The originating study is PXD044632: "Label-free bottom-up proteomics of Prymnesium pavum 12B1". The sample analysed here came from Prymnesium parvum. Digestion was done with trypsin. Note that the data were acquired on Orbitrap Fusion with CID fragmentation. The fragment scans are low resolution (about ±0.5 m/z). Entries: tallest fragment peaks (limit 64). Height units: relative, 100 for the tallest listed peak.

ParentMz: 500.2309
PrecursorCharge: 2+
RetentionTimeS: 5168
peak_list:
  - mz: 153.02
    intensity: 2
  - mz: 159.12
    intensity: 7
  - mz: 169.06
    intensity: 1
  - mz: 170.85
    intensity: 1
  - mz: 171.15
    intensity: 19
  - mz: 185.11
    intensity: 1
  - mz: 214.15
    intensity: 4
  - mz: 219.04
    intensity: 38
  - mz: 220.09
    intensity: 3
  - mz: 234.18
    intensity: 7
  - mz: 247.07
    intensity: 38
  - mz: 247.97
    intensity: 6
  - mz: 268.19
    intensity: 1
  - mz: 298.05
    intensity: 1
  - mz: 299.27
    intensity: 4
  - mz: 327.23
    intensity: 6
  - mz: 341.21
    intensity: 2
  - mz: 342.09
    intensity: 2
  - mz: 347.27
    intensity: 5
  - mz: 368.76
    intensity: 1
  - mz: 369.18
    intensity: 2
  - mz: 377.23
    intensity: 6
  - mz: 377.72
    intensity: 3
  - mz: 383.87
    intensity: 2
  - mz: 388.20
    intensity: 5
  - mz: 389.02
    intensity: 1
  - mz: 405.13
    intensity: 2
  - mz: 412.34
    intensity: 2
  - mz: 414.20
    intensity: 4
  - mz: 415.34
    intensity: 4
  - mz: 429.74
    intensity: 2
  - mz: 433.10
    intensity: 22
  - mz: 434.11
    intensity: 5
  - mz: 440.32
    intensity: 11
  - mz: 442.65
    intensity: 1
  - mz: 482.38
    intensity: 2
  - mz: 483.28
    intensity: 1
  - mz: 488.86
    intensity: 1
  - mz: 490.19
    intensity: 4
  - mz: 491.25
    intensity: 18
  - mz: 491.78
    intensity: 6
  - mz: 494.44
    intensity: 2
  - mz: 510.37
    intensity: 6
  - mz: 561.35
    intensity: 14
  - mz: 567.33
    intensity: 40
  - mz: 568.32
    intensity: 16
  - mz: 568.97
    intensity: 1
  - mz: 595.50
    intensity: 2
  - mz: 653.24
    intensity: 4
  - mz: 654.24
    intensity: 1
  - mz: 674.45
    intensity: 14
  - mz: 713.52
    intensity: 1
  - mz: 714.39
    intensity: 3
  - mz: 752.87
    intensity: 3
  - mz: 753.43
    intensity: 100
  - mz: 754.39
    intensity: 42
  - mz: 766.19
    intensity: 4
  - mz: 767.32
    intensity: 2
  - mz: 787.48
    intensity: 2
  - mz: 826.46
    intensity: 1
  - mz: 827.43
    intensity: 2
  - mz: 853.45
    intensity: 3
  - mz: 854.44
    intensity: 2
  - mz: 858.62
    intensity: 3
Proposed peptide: DMWGYISK
Match probability: 99%
Mods: none
Chemical formula: C46H66N10O13S
Monoisotopic mass: 998.4532 Da
Error: -5.9 ppm
Share of listed intensity explained: 70%
Bonds covered: 6 of 7
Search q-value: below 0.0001
Protein: Adenylosuccinate lyase (AB1Y20_004926, A0AB34IXG3)
Protein positions: 277-284
Taxon: Prymnesium parvum
Measured neutral mass: 998.447 Da
Order not fixed by the main ion series: D1-M2
Annotation:
ion	m/z
y2	234.18
y3	347.27
y4	510.37
y5	567.33
y6	753.43
y6++	377.23
b2	247.07
b3	433.10
b4	490.19
b5	653.24
b7	853.45
a2	219.04
prec-H2O++	491.25
imm W	159.12
b3 isotope	434.11
y5 isotope	568.32
b5 isotope	654.24
y6 isotope	754.39
b7 isotope	854.44